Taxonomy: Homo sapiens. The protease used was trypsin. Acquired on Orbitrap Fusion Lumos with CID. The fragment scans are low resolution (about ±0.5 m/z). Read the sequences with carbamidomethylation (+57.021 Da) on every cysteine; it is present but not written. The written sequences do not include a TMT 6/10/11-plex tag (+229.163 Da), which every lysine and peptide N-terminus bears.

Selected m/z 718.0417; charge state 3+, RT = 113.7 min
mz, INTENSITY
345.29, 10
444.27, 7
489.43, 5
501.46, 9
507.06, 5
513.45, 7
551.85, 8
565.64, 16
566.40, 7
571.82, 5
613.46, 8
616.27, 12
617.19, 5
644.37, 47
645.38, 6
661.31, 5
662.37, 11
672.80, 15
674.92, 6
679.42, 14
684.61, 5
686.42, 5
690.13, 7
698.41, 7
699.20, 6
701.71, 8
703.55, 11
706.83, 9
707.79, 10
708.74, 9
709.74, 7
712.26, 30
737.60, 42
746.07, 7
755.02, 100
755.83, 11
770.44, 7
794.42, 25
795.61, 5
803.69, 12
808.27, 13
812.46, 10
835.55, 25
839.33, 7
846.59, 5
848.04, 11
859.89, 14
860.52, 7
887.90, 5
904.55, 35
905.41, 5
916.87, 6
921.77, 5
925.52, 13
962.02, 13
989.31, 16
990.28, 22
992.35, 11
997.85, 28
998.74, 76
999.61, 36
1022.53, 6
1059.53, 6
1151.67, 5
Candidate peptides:
1) DLADKETLENMMQR | 99%
Theoretical neutral mass: 2151.1070 Da
Matched intensity: 49%
Bond coverage: 11 of 13
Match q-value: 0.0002
Neutral mass: 2151.103 Da
Order not fixed by the main ion series: T7-L8, Q13-R14
What each peak is: y(5) (679.42); y(6) (808.27); y(8) (1022.53); y(9) (1151.67); y(10)^2+ (755.02); y(11)^2+ (812.46); y(12)^2+ (848.04); y(13)^2+ (904.55); b(1) (345.29); b(4) (644.37); b(8)^2+ (672.80); b(9)^2+ (737.60); b(10)^2+ (794.42); b(11)^2+ (859.89); b(12)^2+ (925.52); y(5)-18 (661.31); y(5)-17 (662.37); y(11)-18^2+ (803.69); a(3) or b(5)^2+ (501.46); b(7)^2+ or a(4) (616.27); precursor-18^3+ (712.26); b(4) isotope (645.38)